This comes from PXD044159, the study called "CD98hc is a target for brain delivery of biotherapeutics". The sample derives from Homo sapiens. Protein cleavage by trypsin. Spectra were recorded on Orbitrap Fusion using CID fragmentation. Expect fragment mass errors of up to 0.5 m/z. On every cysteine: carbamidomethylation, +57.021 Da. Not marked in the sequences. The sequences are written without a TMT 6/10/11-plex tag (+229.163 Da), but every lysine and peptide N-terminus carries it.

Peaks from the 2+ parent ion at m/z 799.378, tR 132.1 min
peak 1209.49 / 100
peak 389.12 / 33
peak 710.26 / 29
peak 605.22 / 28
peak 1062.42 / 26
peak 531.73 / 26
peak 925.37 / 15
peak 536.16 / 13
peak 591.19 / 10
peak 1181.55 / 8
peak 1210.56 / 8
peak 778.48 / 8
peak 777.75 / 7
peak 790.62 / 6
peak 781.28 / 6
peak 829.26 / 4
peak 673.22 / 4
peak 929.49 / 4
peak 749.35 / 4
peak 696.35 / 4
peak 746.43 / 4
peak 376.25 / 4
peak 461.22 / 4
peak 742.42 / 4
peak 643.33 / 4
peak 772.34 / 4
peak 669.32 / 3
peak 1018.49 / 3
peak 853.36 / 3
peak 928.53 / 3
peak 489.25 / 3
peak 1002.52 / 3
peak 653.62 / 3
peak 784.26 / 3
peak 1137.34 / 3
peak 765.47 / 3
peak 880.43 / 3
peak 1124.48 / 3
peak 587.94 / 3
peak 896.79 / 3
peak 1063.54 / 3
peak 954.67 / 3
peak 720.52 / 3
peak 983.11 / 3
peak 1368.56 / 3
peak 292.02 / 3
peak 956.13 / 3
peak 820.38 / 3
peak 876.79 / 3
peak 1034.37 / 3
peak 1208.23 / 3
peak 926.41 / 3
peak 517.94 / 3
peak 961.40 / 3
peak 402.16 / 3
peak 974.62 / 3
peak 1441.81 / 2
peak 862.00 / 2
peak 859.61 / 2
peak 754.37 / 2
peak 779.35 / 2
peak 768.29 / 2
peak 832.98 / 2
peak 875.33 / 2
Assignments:
292.02	y2+ +LC
389.12	y3+ +P
536.16	y4+ +F
673.22	y5+ +H
820.38	y6+ +F
461.22	b2+ +CA
925.37	b6+
1062.42	b7+ +H
531.73	b7++
1209.49	b8+ +F
710.26	b10++ +PL
1181.55	a8+
605.22	b8++ or y10++
926.41	b6+ M+1
1063.54	b7+ M+1
1210.56	b8+ M+1
Best hit: CAPGYFHFPLC
ID confidence: almost certain
Modifications: only the fixed ones; Theoretical neutral mass: 1596.7420 Da; Bond coverage: 7 of 10; Source protein: Laminin subunit alpha-5 (LAMA5, O15230); Position in protein: 574-584; Neutral mass: 1596.741 Da; Termini: one end was not made by the enzyme